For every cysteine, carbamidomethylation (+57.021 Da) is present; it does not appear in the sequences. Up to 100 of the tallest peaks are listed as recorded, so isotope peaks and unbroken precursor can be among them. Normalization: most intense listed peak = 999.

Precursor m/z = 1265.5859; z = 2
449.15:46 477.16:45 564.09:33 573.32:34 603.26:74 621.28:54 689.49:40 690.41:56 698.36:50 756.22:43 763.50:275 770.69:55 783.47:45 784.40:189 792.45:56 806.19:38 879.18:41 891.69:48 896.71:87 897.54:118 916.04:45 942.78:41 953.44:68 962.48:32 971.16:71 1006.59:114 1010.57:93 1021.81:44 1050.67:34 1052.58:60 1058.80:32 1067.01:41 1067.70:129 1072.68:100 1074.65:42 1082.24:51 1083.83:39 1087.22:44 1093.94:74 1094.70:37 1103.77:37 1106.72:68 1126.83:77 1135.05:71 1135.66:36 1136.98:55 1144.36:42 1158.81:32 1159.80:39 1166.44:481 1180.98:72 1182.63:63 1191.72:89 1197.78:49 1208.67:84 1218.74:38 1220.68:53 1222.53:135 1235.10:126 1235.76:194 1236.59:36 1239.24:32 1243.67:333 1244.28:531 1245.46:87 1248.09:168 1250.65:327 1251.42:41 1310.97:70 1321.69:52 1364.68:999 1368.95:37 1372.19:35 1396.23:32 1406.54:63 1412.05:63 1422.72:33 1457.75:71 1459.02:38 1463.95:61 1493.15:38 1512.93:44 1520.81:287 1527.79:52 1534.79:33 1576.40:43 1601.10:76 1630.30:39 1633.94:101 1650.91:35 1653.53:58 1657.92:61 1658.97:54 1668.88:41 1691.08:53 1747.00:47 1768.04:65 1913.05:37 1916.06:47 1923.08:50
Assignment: [+43.0058]-ACAMSGYLLGVNPFDQPGVEAYK, probable, 90%
Molecular formula: C112H168N28O35S2
Calculated monoisotopic mass: 2529.1668 Da
Mass error: -3.8 ppm
Matched intensity: 40%
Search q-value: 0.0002
Protein match: Glucose-6-phosphate isomerase (pgi, P80860)
Protein positions: 403-425
Observed mass: 2529.157 Da
Residues the ladder does not order: C2-M4, S5-G6, P13-F14, P17-K23
Explained peaks: {"477.16": "b4", "603.26": "b6-H2O", "621.28": "b6", "763.50": "y7", "784.40": "b7", "891.69": "y8", "897.54": "b8", "1006.59": "y9", "1010.57": "b9", "1067.70": "b10", "1135.66": "y10-H2O", "1166.44": "b11", "1208.67": "y22++", "1250.65": "y11", "1364.68": "y12", "1463.95": "y13", "1520.81": "y14", "1633.94": "y15", "1747.00": "y16"}

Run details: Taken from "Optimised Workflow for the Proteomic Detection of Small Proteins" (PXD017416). The sample was sourced from Bacillus subtilis subsp. subtilis str. 168. Conditions of this sample: strain: 168 trp+; material: cells; extract: Lys-C digest; method: LTQ Orbitrap Elite, CID. Fragmentation by CID. MS2 resolution: low (0.5 m/z tolerance).